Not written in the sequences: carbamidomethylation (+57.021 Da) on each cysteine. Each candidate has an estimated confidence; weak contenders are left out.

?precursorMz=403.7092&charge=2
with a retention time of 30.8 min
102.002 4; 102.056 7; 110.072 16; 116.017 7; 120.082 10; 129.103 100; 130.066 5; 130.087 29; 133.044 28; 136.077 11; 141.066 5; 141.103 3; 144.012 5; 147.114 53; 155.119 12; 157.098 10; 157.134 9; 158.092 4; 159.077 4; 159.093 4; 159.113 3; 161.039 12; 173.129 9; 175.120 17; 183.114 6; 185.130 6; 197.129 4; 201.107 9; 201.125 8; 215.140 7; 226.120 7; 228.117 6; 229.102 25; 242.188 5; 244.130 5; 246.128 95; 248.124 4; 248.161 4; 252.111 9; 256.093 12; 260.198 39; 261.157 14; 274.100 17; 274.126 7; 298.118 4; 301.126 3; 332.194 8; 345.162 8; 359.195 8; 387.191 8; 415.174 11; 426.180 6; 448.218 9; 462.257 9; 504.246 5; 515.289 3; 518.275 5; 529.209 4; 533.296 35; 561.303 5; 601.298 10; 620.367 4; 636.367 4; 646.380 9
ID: CLASDIK
Chance of being right: 0.99
Modifications: only the fixed ones
Formula: C33H59N9O12S
Monoisotopic mass: 805.4004 Da
Precursor error: +4.3 ppm
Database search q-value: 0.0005
Protein: mitochondrial processing peptidase (MAS1, A0A1D8PCY8)
Residues: 118-124
Observed mass: 805.404 Da
Residues the ladder does not order: S4-D5
Fragment matches:
y1-H2O 129.103
y1-NH3 130.087
a1 133.044
y1 147.114
y2-H2O 242.188
a2 246.128
y2 260.198
b2 274.126
b3 345.162
LASD internal 387.191
y4 462.257
y5-H2O 515.289
b5-H2O 529.209
y5 533.296
y6 646.380

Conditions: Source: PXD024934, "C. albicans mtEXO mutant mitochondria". Sample source (organism): Candida albicans. Conditions of this sample: material: isolated mitochondria; extract: FASP trypsin digest. The digest was prepared with trypsin. Fragmentation: HCD; instrument: LTQ Orbitrap Elite.